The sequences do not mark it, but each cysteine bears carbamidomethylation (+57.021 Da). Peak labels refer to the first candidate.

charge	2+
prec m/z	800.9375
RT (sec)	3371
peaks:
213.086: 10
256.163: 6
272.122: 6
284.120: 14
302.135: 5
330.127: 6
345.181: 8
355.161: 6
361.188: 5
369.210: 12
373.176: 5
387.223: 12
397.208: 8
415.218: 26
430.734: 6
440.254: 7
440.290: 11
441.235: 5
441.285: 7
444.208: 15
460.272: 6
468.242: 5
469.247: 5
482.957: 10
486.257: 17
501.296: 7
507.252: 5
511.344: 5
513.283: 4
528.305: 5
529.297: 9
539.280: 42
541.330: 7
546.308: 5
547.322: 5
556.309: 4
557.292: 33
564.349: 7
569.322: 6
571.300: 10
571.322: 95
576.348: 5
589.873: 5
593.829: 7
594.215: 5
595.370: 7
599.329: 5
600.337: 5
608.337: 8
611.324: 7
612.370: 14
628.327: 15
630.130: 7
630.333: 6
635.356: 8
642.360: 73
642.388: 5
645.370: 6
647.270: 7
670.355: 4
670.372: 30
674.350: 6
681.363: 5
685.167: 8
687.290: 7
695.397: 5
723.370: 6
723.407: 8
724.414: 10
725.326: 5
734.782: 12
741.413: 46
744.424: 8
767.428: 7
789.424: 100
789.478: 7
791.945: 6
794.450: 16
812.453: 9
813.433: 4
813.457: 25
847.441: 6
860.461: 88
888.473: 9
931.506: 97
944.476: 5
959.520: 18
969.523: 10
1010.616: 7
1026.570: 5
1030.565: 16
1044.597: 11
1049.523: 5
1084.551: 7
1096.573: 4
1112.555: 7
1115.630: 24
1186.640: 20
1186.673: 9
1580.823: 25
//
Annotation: y(3) (361.188), y(5) (571.322), y(6) (642.360), y(7) (789.424), y(8) (860.461), y(8)++ (430.734), y(9) (931.506), y(10) (1044.597), y(11) (1115.630), y(12) (1186.673), y(12)++ (593.829), b(3) (302.135), b(4) (415.218), b(5) (486.257), b(6) (557.292), b(7) (670.372), b(8) (741.413), b(9) (812.453), b(10) (959.520), b(11) (1030.565), y(10)-H2O (1026.570), b(2)-H2O (213.086), b(3)-H2O (284.120), b(4)-H2O (397.208), b(5)-H2O (468.242), b(6)-H2O (539.280), b(8)-H2O (723.407), b(9)-H2O (794.450), a(4) (387.223), a(6) (529.297), prec-H2O++ (791.945)
Best candidate: ETALAALAAFAPIEGR [confident, 99%]
PTMs: none
Calculated mass: 1599.8621 Da
Precursor error: -1.0 ppm
Share of listed intensity explained: 62%
Bond coverage: 10 of 15
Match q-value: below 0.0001
Neutral mass: 1599.860 Da
Residues the ladder does not order: E1-A3, P12-I13, E14-R16

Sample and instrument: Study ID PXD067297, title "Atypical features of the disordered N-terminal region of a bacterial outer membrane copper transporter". The origin of the sample is Caulobacter vibrioides NA1000. Sample conditions: strain: NA1000; medium: PYE. Peptides were generated by digestion with trypsin. The instrument was timsTOF Pro.